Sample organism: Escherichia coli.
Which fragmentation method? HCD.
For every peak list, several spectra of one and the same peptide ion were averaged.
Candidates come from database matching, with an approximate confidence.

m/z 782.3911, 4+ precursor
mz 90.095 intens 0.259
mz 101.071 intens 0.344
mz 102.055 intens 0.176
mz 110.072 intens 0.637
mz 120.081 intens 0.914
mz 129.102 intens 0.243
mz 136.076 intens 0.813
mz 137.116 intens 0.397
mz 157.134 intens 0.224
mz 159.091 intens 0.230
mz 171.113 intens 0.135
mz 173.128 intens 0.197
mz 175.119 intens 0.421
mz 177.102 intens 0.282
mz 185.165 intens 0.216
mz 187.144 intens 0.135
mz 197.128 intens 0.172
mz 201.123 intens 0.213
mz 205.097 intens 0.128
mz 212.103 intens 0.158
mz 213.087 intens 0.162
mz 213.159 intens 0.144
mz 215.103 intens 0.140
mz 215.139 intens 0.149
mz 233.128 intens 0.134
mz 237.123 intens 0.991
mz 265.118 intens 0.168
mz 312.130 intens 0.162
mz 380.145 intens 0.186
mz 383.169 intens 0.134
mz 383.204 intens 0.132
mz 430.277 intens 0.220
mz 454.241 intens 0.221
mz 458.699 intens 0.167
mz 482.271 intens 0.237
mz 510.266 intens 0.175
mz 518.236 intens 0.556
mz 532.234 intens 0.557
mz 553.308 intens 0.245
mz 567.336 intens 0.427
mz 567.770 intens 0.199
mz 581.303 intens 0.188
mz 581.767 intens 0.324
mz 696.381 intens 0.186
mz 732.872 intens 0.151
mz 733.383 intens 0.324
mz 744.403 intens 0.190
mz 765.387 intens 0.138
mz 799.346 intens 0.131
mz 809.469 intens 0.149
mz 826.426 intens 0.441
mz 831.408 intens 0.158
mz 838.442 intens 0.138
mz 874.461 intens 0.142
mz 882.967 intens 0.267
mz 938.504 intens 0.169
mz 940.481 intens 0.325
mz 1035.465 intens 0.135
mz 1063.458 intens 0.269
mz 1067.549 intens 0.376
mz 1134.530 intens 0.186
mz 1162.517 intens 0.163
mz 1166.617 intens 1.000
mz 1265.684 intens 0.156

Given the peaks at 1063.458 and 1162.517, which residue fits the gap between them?
Spacing 99.059 -> valine (V), residue mass 99.068.

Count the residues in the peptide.
The peptide has 29 residues.

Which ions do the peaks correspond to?
175.119 -> y1 +R, 430.277 -> y4 +ALA, 567.336 -> y5 +H, 696.381 -> y6 +E, 809.469 -> y7 +L, 938.504 -> y8 +E, 1067.549 -> y9 +E, 1166.617 -> y10 +V, 1265.684 -> y11 +V, 265.118 -> b2 +TY, 380.145 -> b3 +D, 458.699 -> b8(2+), 1063.458 -> b9 +F, 532.234 -> b9(2+), 1162.517 -> b10 +V, 581.767 -> b10(2+), 237.123 -> a2, 1035.465 -> a9, 1134.530 -> a10, 177.102 -> GF-CO internal, 185.165 -> VI-CO internal, 205.097 -> GF internal, 213.159 -> VI internal, 102.055 -> E immonium, 110.072 -> H immonium, 120.081 -> F immonium, 136.076 -> Y immonium

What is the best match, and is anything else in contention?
{"TYDAHRDGFVIAGGGGM[+57.0215]VVVEELEHALAR": 0.99}

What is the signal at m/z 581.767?
Ion b10(2+) is the peak at m/z 581.767: the first 10 residues (TYDAHRDGFV), charge 2+.

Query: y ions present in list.
y1, y4, y5, y6, y7, y8, y9, y10 and y11.